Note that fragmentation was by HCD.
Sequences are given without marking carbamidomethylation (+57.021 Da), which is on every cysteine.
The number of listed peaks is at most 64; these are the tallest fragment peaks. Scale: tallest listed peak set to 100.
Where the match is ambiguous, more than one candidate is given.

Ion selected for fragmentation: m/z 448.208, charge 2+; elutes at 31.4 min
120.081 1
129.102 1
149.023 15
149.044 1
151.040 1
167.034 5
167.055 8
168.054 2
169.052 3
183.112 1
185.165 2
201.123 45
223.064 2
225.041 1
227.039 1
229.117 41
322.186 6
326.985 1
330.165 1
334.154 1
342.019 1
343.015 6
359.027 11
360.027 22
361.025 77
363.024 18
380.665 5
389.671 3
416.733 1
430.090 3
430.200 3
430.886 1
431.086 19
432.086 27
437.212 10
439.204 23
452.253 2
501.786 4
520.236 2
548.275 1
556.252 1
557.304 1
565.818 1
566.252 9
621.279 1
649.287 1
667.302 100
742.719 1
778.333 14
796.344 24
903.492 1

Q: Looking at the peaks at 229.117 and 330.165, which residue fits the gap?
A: The spacing of 101.048 matches threonine (T), whose residue mass is 101.048.

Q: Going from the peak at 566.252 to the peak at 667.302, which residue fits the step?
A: Taking the difference yields 101.050, in agreement with threonine (T), residue mass 101.048.

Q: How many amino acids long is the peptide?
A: Number of residues: 7.

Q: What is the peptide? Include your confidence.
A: {"VETEDRF": "99%"}

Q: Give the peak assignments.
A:
120.081 → Imm-F
201.123 → a2
229.117 → b2
322.186 → y2
330.165 → b3
334.154 → y5^2
389.671 → y6-18^2
437.212 → y3
439.204 → precursor-18^2
566.252 → y4
649.287 → y5-18
667.302 → y5
778.333 → y6-18
796.344 → y6

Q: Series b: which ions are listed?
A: b2 and b3.

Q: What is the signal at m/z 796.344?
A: m/z 796.344 = y6; the last 6 residues (ETEDRF), charge 1+.

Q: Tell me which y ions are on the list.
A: y2, y3, y4, y5 and y6.

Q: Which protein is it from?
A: 4'-phosphopantetheine phosphatase (PANK4, Q9NVE7), residues 203 to 209.